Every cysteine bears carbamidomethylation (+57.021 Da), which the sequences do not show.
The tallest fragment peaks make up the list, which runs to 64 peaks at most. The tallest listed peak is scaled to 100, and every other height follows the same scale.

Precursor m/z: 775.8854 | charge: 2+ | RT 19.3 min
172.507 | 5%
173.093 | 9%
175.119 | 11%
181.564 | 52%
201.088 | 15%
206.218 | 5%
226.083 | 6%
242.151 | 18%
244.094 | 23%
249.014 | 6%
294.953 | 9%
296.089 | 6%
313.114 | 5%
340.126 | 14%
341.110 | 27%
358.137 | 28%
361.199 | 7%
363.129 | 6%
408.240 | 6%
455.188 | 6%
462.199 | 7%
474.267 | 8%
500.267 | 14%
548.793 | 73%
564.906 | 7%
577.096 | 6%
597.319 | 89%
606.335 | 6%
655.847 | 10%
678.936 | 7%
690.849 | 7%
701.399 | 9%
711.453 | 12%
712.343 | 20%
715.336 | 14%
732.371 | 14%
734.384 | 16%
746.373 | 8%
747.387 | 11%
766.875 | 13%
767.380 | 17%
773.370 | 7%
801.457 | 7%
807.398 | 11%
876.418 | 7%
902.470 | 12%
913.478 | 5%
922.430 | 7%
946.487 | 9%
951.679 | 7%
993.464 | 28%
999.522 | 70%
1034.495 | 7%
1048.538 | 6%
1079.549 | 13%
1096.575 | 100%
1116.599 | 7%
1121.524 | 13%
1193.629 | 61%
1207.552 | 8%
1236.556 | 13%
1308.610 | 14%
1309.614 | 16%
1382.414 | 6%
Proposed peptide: QDNPPPSNNIK(+42.01)ER - confident
PTMs: acetylation on K11 | Chemical formula: C64H103N21O24 | Calculated mass: 1549.7485 Da | Precursor error: +5.0 ppm | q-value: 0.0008 | Source protein: Serine/arginine (SR)-type shuttling mRNA binding protein HRB1 (HRB1, P38922) | Organism: Saccharomyces cerevisiae
Annotation: [(1096.575, "y_9"), (597.319, "y_10^2"), (548.793, "y_9^2"), (999.522, "y_8"), (1193.629, "y_10"), (358.137, "b_3"), (341.110, "b_3-17"), (244.094, "b_2"), (767.380, "parent-18^2 13C"), (340.126, "b_3-18"), (500.267, "y_8^2"), (1079.549, "y_9-17"), (766.875, "parent-18^2"), (902.470, "y_7"), (175.119, "y_1"), (701.399, "y_5"), (474.267, "y_3"), (226.083, "b_2-18"), (455.188, "b_4")]

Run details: Sample origin: Saccharomyces cerevisiae. Sample conditions: material: cells; medium: medium lacking leucine and uracil. The digesting enzyme was trypsin. MS/MS on Orbitrap Eclipse, fragmentation by HCD.